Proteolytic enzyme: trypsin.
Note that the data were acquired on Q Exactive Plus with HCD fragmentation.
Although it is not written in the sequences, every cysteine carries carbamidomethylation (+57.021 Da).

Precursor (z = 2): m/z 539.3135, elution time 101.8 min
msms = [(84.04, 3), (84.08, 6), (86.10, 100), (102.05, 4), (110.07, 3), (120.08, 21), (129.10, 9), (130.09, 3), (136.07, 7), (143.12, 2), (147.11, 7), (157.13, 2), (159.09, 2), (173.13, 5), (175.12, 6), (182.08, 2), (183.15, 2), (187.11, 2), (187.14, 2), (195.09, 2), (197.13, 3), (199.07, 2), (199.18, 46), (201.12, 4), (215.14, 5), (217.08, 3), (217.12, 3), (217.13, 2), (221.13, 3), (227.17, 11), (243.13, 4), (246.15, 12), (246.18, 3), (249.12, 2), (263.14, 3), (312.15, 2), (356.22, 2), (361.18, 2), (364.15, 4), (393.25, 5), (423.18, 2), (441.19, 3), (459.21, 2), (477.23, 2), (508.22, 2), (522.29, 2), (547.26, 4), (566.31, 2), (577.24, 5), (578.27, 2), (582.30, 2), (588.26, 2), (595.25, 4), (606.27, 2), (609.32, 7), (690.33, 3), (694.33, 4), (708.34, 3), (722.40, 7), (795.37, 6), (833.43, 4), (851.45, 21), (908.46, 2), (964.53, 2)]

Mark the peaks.
- y1 +K, 147.11
- y2 +V, 246.18
- y3 +F, 393.25
- y4 +E, 522.29
- y5 +S, 609.32
- y6 +L, 722.40
- y7 +E, 851.45
- y8 +I, 964.53
- b2 +LI, 227.17
- b3 +E, 356.22
- y1-H2O, 129.10
- y1-NH3, 130.09
- y7-H2O, 833.43
- a2, 199.18
- int. LS-CO, 173.13
- int. SE-H2O, 199.07
- int. LS, 201.12
- int. IE-CO, 215.14
- int. SE, 217.08
- int. IE, 243.13
- int. SEF, 364.15
- int. ELSE, 459.21
- int. LSEF, 477.23
- imm(E-H2O), 84.04
- imm(K-NH3), 84.08
- imm(L/I), 86.10
- imm(E), 102.05
- imm(F), 120.08

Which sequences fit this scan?
LIELSEFVK
Estimated probability: 99%

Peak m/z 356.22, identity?
The ion observed at m/z 356.22 is b3. It represents the first 3 residues (LIE), charge 1+.

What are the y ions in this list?
y1, y2, y3, y4, y5, y6, y7 and y8.

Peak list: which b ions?
b2 and b3.

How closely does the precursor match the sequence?
The calculated m/z comes out at 539.3132, for an error of +0.6 ppm.